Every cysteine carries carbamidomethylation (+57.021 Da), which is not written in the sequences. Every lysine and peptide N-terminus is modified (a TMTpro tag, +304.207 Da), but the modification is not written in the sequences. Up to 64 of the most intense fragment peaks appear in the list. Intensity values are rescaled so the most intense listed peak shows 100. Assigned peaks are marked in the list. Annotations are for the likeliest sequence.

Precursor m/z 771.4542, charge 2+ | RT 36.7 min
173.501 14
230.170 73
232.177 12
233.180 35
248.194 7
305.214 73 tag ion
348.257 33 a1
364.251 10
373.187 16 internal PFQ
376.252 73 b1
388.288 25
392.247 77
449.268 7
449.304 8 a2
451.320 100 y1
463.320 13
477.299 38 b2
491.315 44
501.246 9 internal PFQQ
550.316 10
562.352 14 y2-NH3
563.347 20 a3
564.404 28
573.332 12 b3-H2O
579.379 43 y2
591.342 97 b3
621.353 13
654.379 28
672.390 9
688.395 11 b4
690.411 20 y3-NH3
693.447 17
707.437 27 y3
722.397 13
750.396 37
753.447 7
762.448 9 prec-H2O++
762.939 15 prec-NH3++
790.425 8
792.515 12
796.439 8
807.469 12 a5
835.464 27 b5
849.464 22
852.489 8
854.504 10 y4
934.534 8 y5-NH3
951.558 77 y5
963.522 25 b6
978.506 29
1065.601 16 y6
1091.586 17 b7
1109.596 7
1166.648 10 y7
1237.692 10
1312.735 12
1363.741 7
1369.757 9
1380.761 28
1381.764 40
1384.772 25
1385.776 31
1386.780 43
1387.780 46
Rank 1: ATNPFQQK
Assignment confidence: very likely
Modified residues: only the fixed ones; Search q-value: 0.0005; Observed mass: 1540.894 Da

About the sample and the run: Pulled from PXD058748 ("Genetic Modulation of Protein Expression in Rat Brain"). Material from Rattus norvegicus was analysed. The sample: material: whole brain. The proteins were cleaved with trypsin. Acquisition details: instrument Orbitrap Fusion, fragmentation HCD.